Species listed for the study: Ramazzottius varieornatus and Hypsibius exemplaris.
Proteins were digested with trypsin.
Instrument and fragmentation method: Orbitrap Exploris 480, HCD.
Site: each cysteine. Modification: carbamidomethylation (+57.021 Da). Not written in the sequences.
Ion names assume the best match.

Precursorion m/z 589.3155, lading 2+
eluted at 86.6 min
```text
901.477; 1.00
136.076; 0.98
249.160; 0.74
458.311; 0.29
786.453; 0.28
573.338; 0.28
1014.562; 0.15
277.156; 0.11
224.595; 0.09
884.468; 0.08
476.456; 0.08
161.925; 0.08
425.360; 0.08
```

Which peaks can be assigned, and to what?
ion	m/z
y4	458.31
y5	573.34
y7	786.45
y8	901.48
y9	1014.56
b2	277.16
a2	249.16
imm(Y)	136.08

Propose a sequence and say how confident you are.
YLDNVDGLLR, secure